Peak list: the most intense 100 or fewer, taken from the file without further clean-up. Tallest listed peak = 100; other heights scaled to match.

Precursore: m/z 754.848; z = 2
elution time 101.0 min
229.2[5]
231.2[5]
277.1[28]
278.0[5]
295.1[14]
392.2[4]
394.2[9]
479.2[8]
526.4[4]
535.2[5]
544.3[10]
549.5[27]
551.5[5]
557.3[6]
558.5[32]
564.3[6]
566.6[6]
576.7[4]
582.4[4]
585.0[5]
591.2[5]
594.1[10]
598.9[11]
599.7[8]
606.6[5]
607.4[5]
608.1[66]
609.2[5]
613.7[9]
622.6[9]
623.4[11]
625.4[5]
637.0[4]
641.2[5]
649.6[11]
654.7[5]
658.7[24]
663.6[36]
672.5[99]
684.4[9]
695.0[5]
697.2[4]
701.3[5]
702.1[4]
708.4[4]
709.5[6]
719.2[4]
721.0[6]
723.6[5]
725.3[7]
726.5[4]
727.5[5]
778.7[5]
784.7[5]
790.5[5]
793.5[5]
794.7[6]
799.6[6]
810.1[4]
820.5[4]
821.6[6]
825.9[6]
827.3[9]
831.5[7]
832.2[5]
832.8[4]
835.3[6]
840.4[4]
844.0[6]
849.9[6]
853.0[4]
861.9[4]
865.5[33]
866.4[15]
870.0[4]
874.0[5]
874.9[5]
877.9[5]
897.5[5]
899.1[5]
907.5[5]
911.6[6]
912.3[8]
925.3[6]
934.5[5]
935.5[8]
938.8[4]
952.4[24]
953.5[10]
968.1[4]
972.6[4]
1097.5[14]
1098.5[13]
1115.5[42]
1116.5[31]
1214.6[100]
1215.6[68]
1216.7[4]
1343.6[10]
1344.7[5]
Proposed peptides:
#1 DALGHLEESYVEF (confident)
Share of listed intensity explained: 54%; Bonds covered: 6 of 12; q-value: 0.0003; Neutral mass: 1507.681 Da; Order not fixed by the main ion series: D1-L6
Identified fragments:
y2-H2O: 277.1
y2: 295.1
y3: 394.2
y4: 557.3
b10++: 558.5
b6: 607.4
b11++: 608.1
b12++: 672.5
a7: 708.4
b8: 865.5
b8 iso1: 866.4
b9-H2O: 934.5
b9: 952.4
b9 iso1: 953.5
b10-H2O: 1097.5
b10: 1115.5
b10 iso1: 1116.5
b11: 1214.6
b11 iso1: 1215.6
b12: 1343.6
b12 iso1: 1344.7

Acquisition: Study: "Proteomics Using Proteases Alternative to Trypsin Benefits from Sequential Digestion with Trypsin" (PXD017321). The specimen is from Schizosaccharomyces pombe OY26. The sample: strain: oy26; material: whole cell lysate; extract: in-gel digest with AspN. The proteins underwent Asp-N digestion. Instrument: LTQ Orbitrap Elite, CID. Fragments were measured at unit resolution, so match them within 0.5 m/z.